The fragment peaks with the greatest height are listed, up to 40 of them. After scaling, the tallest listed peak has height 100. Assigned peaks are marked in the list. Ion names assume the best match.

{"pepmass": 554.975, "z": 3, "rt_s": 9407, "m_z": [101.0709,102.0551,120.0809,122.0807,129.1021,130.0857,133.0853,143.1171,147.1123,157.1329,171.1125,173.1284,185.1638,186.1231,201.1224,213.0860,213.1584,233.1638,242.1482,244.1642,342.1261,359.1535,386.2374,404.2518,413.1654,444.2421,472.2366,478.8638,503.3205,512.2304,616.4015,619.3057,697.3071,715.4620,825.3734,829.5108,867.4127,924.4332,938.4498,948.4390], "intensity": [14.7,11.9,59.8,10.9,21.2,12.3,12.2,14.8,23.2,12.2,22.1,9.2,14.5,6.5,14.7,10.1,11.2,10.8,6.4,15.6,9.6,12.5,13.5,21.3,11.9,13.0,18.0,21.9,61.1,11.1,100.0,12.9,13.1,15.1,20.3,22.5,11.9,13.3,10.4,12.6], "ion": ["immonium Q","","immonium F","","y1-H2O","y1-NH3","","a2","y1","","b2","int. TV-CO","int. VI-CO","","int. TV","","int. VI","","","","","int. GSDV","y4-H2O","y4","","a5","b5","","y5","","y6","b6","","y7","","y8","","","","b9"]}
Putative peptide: LGSDVFSQNVIVGTVK - 99%
Modified residues: none; Molecular formula: C74H123N19O24; From protein: Calcium-independent phospholipase A2-gamma (PNPLA8, Q9NP80); Protein's organism: Homo sapiens; Neutral mass: 1661.903 Da; Residues whose order the peaks leave open: L1-G2, S3-V5, S7-Q8, G13-V15

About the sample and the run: The sample was obtained from Homo sapiens. Recorded for this sample: material: colorectal tissue, microdissected cells (FFPE); clinical group: adenoma. Peptides were generated by digestion with trypsin. Fragmented using HCD.